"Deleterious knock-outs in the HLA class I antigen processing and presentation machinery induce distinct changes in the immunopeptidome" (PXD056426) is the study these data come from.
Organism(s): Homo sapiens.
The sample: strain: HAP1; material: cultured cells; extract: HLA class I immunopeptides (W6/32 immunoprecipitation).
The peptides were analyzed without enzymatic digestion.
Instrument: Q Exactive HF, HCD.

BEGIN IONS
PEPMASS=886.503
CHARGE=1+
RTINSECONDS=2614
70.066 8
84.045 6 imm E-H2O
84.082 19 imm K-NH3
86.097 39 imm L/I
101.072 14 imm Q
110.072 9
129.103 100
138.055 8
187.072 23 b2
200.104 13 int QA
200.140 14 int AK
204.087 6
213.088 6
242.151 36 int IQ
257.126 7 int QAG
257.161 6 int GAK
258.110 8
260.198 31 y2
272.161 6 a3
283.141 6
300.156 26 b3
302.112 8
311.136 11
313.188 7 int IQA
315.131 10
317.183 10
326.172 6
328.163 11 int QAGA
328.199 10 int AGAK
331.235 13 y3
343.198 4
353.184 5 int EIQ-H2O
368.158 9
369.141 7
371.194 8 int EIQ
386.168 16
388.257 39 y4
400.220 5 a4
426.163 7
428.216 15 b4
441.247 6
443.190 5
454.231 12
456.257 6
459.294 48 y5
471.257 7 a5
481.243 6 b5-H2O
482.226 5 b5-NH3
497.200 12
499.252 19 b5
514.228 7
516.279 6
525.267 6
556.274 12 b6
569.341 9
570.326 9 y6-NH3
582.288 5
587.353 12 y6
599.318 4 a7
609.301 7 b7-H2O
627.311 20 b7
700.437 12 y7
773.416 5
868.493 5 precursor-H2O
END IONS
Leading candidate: GEIQAGAKL
Probability correct: 99%
Chemical formula: C38H67N11O13
Calculated monoisotopic mass: 885.4920 Da
Matched intensity: 62%
Bonds covered: 6 of 8
Protein match: Cytoplasmic dynein 1 intermediate chain 2 (DYNC1I2, Q13409)
Taxon: Homo sapiens
Neutral mass: 885.496 Da